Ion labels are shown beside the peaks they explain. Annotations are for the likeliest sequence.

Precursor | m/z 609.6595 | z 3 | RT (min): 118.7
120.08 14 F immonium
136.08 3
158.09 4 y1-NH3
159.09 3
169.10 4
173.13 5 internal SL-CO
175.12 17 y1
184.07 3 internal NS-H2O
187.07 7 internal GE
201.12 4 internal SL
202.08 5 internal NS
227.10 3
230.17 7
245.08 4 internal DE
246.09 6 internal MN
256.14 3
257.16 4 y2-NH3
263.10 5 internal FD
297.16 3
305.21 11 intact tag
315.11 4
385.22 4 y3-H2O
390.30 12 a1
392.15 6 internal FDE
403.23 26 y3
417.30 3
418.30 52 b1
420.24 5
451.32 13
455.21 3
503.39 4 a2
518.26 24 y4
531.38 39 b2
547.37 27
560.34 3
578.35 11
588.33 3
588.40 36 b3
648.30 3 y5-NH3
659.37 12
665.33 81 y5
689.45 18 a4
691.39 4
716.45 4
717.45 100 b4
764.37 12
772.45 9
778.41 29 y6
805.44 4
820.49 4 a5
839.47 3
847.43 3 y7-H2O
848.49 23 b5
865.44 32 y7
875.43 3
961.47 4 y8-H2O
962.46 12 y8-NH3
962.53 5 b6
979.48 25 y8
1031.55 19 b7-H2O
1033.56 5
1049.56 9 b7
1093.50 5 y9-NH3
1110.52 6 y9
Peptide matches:
  [+304.2071]-LIGEMNSLFDEVR, 99%
Molecular formula: C74[13C]7H132N18[15N]2O25S
Monoisotopic mass: 1825.9569 Da
Cleavages seen: 11 of 12
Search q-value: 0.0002
Precursor neutral mass: 1825.957 Da

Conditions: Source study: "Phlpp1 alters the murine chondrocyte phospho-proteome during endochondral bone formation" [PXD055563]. Sample: Mus musculus. Conditions of this sample: material: chondrocytes; extract: total protein (unenriched); fraction: 07. Digested with trypsin. Instrument | Orbitrap Fusion Lumos.